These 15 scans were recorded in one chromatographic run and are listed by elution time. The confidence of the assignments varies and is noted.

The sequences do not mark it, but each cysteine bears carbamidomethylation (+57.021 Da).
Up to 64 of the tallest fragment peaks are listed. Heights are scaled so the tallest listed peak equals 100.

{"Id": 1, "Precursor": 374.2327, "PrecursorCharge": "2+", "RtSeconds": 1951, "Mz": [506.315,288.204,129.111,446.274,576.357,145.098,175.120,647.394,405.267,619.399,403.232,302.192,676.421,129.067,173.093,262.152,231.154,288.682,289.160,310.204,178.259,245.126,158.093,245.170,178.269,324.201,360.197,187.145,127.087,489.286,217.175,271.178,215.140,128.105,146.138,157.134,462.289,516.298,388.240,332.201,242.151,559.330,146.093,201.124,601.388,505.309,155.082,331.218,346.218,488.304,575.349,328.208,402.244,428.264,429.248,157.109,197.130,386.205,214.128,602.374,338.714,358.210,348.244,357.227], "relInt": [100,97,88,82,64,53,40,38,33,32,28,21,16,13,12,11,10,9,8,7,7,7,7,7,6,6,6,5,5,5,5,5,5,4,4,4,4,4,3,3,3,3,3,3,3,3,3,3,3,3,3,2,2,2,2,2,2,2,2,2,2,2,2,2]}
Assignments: no assignments
Candidate peptides: no confident match
Neutral mass: 746.451 Da

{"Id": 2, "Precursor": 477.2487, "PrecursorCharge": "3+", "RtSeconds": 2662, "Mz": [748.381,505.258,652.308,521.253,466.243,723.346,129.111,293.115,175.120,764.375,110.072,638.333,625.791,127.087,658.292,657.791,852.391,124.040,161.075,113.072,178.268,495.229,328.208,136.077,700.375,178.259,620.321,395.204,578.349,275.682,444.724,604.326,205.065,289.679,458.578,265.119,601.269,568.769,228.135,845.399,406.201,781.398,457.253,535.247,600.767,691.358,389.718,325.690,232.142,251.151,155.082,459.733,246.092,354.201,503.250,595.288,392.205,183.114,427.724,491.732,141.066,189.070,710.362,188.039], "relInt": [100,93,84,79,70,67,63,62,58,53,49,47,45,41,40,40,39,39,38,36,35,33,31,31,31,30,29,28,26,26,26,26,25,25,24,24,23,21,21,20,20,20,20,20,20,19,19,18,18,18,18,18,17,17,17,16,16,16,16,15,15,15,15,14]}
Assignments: no assignments
Candidate peptides: no peptide assigned
Neutral mass: 1428.724 Da

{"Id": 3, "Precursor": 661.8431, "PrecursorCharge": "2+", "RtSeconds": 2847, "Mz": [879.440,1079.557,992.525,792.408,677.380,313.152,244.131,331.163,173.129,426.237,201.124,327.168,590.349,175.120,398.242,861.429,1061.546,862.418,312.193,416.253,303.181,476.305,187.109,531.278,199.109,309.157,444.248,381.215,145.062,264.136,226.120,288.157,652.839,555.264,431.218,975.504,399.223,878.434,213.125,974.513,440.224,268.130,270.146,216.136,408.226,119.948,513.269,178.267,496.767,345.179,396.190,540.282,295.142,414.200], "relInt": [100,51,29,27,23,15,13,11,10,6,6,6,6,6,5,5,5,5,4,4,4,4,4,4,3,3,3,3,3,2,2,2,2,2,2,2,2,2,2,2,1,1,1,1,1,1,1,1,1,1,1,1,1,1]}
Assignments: no assignments
Candidate peptides: no peptide assigned
Neutral mass: 1321.672 Da

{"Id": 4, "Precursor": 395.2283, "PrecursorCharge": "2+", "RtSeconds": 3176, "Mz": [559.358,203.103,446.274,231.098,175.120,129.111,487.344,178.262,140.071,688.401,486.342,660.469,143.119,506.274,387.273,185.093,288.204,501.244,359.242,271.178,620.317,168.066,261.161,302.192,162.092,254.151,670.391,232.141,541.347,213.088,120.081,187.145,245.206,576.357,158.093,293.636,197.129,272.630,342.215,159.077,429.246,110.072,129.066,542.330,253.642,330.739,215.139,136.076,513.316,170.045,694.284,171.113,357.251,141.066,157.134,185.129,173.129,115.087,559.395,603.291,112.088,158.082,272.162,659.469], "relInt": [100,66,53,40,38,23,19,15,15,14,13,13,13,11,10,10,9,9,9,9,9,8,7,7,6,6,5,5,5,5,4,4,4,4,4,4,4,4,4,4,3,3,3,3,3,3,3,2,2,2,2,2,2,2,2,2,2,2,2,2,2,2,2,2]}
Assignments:
* 112.088 = immonium R-NH3
* 141.066 = SA-H2O internal
* 157.134 = AL-CO internal
* 158.093 = y1-NH3
* 159.077 = SA internal
* 175.120 = y1
* 185.129 = AL internal
* 203.103 = a2
* 213.088 = b2-H2O
* 231.098 = b2
* 254.151 = LSA-H2O internal
* 271.178 = y2-NH3
* 272.162 = LSA internal
* 288.204 = y2
* 342.215 = y3-NH3
* 359.242 = y3
* 429.246 = y4-NH3
* 446.274 = y4
* 541.347 = y5-H2O
* 542.330 = y5-NH3
* 559.358 = y5
* 670.391 = y6-H2O
* 688.401 = y6
Candidate peptides:
  TELSALR - 99%
Calculated monoisotopic mass: 788.4392 Da | Matched intensity: 60% | From protein: Uncharacterized protein (RHE_PF00257, Q2JZ39) | Neutral mass: 788.442 Da

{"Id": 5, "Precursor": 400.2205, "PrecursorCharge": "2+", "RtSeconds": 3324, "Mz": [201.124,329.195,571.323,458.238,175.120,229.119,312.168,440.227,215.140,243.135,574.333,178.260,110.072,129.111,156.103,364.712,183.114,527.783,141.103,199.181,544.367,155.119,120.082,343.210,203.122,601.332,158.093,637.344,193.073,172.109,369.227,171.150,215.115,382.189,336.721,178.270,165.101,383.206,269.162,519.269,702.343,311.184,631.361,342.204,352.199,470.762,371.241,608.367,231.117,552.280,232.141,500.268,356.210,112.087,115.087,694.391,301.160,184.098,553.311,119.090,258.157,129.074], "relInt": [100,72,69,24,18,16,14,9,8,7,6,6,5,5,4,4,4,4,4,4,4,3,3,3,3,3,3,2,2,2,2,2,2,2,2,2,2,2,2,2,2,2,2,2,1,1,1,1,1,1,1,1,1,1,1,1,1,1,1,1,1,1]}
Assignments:
* 112.087 = immonium R-NH3
* 158.093 = y1-NH3
* 175.120 = y1
* 201.124 = a2
* 215.115 = y2-NH3
* 215.140 = IE-CO internal
* 229.119 = b2
* 232.141 = y2
* 243.135 = IE internal
* 311.184 = y3-H2O
* 312.168 = y3-NH3
* 329.195 = y3
* 342.204 = b3
* 440.227 = y4-H2O
* 458.238 = y4
* 553.311 = y5-H2O
* 571.323 = y5
Candidate peptides:
  DIIEPGR - 90%
Calculated monoisotopic mass: 798.4236 Da | Matched intensity: 76% | From protein: Hypothetical conserved protein (RHE_CH00244, Q2KDL9) | Neutral mass: 798.426 Da

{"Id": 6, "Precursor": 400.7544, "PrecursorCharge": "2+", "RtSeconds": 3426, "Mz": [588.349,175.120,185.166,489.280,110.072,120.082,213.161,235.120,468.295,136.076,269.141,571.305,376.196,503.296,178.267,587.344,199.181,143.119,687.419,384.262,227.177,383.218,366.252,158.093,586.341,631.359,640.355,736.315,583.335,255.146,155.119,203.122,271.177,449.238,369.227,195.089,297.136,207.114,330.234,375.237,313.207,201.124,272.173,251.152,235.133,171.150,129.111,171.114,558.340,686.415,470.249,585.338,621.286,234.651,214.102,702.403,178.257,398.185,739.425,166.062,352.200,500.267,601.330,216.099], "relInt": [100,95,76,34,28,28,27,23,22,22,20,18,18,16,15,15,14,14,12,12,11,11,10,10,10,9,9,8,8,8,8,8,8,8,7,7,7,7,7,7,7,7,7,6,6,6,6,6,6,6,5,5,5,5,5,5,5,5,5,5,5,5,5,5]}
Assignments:
* 158.093 = y1-NH3
* 175.120 = y1
* 185.166 = a2
* 201.124 = LS internal
* 213.161 = b2
* 376.196 = y3
* 489.280 = y4
* 588.349 = y5
* 687.419 = y6
Candidate peptides:
  LVVLSNR - 80%
Neutral mass: 799.494 Da

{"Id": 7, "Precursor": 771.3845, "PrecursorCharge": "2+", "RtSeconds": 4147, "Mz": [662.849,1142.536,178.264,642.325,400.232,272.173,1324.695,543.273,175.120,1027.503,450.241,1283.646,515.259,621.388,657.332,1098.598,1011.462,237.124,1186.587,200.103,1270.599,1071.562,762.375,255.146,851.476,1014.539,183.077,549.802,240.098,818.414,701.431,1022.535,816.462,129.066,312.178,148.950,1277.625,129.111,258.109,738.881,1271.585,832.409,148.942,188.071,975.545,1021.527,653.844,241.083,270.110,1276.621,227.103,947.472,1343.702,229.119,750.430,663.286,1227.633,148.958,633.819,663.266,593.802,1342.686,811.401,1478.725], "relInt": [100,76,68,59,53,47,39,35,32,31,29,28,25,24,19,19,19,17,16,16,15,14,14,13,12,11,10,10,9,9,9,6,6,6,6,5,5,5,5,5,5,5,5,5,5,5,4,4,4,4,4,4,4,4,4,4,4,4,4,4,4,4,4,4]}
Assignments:
* 175.120 = y1
* 229.119 = b2
* 255.146 = y2-NH3
* 272.173 = y2
* 400.232 = y3
* 450.241 = y7++
* 515.259 = y4
* 543.273 = y9++
* 657.332 = y11++
* 762.375 = p-H2O++
* 1027.503 = b9
* 1142.536 = b10
* 1270.599 = b11
Candidate peptides:
  VEIDADRIDDQPR - 95%
Calculated monoisotopic mass: 1540.7481 Da | Matched intensity: 38% | From protein: Probable phosphonate ABC transporter, ATP-binding protein (RHE_CH00163, Q2KDU8) | Neutral mass: 1540.754 Da

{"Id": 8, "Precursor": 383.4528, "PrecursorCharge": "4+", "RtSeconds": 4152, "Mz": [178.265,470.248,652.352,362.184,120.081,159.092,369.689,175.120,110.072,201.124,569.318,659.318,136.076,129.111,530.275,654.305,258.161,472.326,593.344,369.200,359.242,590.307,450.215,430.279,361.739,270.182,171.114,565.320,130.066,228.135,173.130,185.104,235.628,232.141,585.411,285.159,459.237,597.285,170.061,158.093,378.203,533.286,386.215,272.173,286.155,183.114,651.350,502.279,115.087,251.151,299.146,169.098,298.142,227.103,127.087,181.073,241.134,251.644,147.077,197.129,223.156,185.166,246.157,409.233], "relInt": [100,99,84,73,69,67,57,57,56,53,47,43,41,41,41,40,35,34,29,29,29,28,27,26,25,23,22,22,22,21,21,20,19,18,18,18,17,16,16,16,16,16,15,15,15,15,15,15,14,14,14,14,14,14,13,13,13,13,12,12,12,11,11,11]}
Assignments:
* 110.072 = immonium H
* 158.093 = y1-NH3
* 159.092 = immonium W
* 175.120 = y1
* 185.104 = y3++
* 232.141 = y2
* 235.628 = y4++
* 285.159 = y5++
* 298.142 = PAE internal
* 362.184 = b3-H2O
* 369.200 = y3
* 369.689 = y6-NH3++
* 378.203 = y6++
* 459.237 = b4-H2O
* 470.248 = y4
* 530.275 = b5-H2O
* 569.318 = y5
* 659.318 = b6-H2O
Candidate peptides:
  ELHPAEVWVTHGR - 95%
Calculated monoisotopic mass: 1529.7739 Da | Matched intensity: 38% | From protein: Exonuclease protein involved in mRNA processing (RHE_CH01163, Q2KB18) | Neutral mass: 1529.782 Da

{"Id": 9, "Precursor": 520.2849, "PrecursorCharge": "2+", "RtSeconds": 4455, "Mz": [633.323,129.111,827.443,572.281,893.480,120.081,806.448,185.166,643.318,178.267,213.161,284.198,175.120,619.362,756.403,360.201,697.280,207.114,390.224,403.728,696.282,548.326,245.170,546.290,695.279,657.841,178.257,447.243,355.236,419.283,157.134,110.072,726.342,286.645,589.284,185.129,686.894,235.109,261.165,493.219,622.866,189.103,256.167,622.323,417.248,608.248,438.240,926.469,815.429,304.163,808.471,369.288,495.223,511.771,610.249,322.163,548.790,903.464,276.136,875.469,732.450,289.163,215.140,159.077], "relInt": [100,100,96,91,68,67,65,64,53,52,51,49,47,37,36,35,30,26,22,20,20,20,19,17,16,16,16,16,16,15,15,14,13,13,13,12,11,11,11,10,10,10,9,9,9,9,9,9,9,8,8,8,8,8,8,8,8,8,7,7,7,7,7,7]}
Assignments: no assignments
Candidate peptides: unknown
Neutral mass: 1038.555 Da
Several fragments fit a peptide of similar m/z: LVALAPDAGGR (2+), giving y1 175.120, b2 213.161, b3 284.198, y3 289.163, y4 360.201, y6 572.281, y7 643.318, y8 756.403, y9 827.443

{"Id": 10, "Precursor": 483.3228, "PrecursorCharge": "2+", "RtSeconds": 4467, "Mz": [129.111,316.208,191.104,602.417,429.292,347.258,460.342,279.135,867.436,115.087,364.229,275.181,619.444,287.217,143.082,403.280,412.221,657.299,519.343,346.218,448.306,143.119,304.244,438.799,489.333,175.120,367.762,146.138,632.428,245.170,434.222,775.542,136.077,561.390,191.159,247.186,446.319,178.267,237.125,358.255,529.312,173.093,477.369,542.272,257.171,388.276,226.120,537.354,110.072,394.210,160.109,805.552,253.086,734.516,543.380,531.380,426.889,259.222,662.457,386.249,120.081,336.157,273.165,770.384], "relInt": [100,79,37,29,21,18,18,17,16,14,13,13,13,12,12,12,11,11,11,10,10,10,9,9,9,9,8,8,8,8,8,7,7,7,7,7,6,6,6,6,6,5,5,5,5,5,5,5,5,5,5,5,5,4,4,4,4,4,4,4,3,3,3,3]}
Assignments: no assignments
Candidate peptides: unknown
Neutral mass: 964.631 Da

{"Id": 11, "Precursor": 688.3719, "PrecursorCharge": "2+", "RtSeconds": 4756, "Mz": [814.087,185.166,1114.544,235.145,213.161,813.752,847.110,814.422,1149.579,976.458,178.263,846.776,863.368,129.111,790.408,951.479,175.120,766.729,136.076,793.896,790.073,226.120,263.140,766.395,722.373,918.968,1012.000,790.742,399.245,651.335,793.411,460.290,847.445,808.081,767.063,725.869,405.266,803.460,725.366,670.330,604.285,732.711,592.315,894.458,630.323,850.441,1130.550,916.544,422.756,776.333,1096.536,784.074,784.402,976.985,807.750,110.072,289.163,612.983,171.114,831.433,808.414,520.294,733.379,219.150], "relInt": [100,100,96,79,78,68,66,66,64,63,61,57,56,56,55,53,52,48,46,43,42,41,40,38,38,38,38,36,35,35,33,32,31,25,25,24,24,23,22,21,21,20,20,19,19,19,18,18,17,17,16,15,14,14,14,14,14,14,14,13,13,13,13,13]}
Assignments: no assignments
Candidate peptides: unknown
Neutral mass: 1374.729 Da

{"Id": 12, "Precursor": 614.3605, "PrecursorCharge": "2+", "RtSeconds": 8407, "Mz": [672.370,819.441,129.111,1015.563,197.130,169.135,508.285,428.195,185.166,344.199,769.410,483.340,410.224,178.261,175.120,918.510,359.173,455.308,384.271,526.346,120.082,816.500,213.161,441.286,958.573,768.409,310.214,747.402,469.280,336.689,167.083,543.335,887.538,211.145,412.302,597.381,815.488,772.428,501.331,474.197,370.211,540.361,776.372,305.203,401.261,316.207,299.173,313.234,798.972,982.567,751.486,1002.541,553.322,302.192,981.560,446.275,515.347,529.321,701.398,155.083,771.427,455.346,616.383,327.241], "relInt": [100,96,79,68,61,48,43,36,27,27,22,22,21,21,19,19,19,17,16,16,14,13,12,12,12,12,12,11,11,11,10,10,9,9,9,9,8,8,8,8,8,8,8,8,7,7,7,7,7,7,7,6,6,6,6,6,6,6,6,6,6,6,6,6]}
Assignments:
* 120.082 = immonium F
* 175.120 = y1
* 185.166 = a2
* 213.161 = b2
* 310.214 = b3
* 336.689 = y6++
* 344.199 = PVF internal
* 410.224 = y7++
* 446.275 = y4
* 508.285 = y9++
* 672.370 = y6
* 819.441 = y7
* 918.510 = y8
* 1015.563 = y9
Candidate peptides:
  VLPVFPEALSR - 95%
Calculated monoisotopic mass: 1226.7023 Da | Matched intensity: 42% | From protein: NADH:ubiquinone reductase (non-electrogenic) (RHE_PD00134, Q8KL48) | Neutral mass: 1226.706 Da

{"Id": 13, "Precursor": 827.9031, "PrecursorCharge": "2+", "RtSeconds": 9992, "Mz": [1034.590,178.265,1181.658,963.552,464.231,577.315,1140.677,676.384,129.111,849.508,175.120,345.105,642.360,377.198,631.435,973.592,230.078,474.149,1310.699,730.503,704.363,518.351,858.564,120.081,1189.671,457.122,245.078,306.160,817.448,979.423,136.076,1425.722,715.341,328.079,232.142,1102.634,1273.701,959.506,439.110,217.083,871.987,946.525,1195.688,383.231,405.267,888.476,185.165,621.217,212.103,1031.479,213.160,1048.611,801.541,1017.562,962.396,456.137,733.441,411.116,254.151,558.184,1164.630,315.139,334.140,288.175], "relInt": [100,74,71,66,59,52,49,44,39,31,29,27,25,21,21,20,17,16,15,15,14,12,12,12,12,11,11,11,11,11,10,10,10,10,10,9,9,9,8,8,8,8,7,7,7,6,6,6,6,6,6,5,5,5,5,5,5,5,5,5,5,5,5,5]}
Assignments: no assignments
Candidate peptides: not identified
Neutral mass: 1653.792 Da

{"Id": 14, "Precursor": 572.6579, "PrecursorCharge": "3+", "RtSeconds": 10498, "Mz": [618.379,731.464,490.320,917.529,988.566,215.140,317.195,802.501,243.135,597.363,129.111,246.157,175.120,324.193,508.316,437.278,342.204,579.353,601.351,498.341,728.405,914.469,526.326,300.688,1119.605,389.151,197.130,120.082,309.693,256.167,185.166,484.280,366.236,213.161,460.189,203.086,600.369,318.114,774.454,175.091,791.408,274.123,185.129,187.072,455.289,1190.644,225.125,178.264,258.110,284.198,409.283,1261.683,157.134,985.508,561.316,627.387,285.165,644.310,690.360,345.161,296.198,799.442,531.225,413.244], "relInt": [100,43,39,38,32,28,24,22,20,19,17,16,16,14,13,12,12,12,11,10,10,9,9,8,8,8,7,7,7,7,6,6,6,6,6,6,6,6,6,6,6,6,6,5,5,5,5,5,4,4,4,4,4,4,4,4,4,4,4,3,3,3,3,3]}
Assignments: no assignments
Candidate peptides: unidentified
Neutral mass: 1714.952 Da

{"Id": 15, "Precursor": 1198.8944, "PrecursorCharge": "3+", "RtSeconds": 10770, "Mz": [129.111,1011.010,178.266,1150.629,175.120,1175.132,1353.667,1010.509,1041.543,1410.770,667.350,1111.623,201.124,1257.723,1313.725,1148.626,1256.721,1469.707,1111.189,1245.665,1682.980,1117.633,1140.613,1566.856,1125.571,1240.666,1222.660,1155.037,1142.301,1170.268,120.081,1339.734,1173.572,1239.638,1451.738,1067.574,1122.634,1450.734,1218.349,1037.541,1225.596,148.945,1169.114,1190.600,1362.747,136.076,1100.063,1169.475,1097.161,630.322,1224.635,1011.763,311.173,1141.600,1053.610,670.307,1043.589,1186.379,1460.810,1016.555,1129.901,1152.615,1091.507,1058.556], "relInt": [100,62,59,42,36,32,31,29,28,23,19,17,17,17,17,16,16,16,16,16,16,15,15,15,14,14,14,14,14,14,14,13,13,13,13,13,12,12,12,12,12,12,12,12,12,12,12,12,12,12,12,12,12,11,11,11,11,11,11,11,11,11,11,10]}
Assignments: no assignments
Candidate peptides: unidentified
Neutral mass: 3593.661 Da

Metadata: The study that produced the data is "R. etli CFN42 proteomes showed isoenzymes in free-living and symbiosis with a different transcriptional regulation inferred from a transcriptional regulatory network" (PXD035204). The sample was sourced from Rhizobium etli CFN 42. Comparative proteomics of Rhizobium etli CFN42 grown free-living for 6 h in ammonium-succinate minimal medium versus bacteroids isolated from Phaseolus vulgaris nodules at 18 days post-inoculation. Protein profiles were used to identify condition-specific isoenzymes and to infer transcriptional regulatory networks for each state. The sample: strain: CFN42; material: bacteroids from root nodules; setting: symbiosis with Phaseolus vulgaris; time: 18 days post-inoculation. The peptides result from digestion with trypsin. Instrument = LTQ; fragmentation = HCD.